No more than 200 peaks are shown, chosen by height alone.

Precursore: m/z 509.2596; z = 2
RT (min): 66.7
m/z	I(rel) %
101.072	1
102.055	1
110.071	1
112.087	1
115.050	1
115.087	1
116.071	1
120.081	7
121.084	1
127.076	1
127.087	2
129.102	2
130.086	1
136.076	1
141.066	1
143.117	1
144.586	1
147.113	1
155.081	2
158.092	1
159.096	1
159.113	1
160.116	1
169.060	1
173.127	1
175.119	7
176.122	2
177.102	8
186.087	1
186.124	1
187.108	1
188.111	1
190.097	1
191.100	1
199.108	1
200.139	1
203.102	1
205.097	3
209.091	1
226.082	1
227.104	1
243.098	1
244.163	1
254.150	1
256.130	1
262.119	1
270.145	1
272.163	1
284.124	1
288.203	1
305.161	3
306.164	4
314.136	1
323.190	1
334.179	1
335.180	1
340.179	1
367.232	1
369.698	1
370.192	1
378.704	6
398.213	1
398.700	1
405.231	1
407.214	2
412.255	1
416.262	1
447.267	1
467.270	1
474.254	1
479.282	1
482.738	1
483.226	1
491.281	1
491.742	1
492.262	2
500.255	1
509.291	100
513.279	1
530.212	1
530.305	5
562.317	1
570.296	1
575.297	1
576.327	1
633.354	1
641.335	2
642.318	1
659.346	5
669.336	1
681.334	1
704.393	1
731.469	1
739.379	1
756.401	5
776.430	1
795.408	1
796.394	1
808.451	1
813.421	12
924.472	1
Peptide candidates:
1. GFGPENQLR | 99%
Modified residues: none | Formula: C44H68N14O14 | Calculated mass: 1016.5039 Da | Organism: Saccharomyces cerevisiae | Measured neutral mass: 1016.505 Da | Order not fixed by the main ion series: G1-F2
Assigned peaks:
  175.119 y1
  288.203 y2
  416.262 y3
  530.305 y4
  659.346 y5
  756.401 y6
  378.704 y6^2
  813.421 y7
  407.214 y7^2
  205.097 b2
  262.119 b3
  158.092 y1-NH3
  513.279 y4-NH3
  641.335 y5-H2O
  642.318 y5-NH3
  739.379 y6-NH3
  369.698 y6-H2O^2
  370.192 y6-NH3^2
  795.408 y7-H2O
  796.394 y7-NH3
  398.213 y7-H2O^2
  398.700 y7-NH3^2
  177.102 a2
  500.255 prec-H2O^2
  127.087 int(GP-CO)
  155.081 int(GP)
  199.108 int(PE-CO)
  209.091 int(PE-H2O)
  227.104 int(PE)
  284.124 int(GPE)
  101.072 imm(Q)
  102.055 imm(E)
  112.087 imm(R-NH3)
  120.081 imm(F)
  121.084 imm(F) iso1
  159.096 y1-NH3 iso1
  176.122 y1 iso1

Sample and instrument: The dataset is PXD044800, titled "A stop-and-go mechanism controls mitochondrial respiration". Source species: Saccharomyces cerevisiae. The protease used was trypsin. Recorded on Orbitrap Exploris 480.